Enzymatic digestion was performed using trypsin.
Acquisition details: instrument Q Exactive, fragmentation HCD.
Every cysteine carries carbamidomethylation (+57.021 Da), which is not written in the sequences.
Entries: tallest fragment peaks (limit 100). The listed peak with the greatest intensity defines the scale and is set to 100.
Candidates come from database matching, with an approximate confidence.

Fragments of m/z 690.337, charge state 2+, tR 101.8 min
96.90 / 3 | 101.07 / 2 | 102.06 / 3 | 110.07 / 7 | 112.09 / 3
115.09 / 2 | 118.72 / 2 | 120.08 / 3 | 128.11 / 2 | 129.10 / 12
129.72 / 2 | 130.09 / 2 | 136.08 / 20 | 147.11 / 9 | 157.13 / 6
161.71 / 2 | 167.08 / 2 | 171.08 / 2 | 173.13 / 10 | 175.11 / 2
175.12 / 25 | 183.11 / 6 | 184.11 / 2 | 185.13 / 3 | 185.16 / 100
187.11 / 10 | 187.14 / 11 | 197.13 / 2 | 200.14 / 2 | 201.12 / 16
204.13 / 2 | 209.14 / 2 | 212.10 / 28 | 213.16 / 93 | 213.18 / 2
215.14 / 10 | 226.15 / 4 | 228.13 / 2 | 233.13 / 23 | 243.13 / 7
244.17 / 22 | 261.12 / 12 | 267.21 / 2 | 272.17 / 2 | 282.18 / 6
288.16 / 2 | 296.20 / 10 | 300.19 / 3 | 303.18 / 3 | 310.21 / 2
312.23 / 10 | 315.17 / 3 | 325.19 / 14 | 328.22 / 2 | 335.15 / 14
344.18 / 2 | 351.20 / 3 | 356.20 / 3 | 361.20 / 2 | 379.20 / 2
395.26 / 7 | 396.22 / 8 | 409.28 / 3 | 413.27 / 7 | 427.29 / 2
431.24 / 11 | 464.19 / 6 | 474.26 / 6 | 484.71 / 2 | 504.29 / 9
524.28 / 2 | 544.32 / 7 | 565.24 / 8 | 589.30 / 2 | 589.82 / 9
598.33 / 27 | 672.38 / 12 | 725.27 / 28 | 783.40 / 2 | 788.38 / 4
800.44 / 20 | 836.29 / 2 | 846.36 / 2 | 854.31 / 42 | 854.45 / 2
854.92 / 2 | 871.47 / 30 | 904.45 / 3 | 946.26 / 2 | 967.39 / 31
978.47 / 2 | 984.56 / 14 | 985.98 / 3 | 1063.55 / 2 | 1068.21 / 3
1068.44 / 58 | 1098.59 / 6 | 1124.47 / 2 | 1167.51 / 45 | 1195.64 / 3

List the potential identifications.
IVVTLECTECR
Certainty: 99%

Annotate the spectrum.
175.12	y1
335.15	y2
464.19	y3
565.24	y4
725.27	y5
854.31	y6
967.39	y7
1068.44	y8
1167.51	y9
213.16	b2
312.23	b3
413.27	b4
836.29	y6-H2O
395.26	b4-H2O
185.16	a2
173.13	internal VT-CO
183.11	internal VT-H2O
187.14	internal TL-CO
197.13	internal TL-H2O
201.12	internal VT
215.14	internal TL
243.13	internal LE
282.18	internal VVT-H2O
300.19	internal VVT
344.18	internal TLE
102.06	E immonium
112.09	R-NH3 immonium

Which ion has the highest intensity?
The signal at m/z 185.16 is annotated a2: the first 2 residues (IV), charge 1+, minus CO.

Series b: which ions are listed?
b2, b3 and b4.